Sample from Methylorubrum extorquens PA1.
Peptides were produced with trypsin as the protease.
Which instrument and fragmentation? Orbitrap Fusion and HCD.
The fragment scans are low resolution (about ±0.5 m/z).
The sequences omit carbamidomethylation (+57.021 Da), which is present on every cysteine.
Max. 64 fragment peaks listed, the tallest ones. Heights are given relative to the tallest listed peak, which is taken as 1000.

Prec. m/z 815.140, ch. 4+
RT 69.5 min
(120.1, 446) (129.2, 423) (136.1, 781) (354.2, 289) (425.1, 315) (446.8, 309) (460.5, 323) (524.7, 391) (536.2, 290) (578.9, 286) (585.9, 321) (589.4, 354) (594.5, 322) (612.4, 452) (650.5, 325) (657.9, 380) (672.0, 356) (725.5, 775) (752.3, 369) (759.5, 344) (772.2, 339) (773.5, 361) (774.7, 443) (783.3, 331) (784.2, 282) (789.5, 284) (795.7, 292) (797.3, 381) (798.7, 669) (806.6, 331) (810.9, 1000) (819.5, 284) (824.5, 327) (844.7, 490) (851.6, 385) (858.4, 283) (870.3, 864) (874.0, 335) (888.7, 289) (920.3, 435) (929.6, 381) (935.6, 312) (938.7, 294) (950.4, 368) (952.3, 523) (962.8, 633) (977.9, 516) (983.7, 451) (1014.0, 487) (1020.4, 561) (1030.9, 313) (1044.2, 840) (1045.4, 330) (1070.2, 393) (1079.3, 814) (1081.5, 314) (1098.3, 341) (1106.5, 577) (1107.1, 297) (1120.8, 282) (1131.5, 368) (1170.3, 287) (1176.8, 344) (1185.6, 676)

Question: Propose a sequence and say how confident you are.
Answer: ESHAAYFLQEQDMTRYDAVNYISHGIAK
Estimated confidence: firm
Next best: -

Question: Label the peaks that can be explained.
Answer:
m/z 120.1: imm. F
m/z 136.1: imm. Y
m/z 354.2: b3+
m/z 425.1: b4+
m/z 612.4: y6+
m/z 657.9: b16+++
m/z 725.5: y7+
m/z 810.9: prec-H2O++++
m/z 888.7: y8+
m/z 920.3: y16++
m/z 977.9: y17++
m/z 1079.3: b18++
m/z 1106.5: y19++
m/z 1170.3: y20++
m/z 1185.6: b20++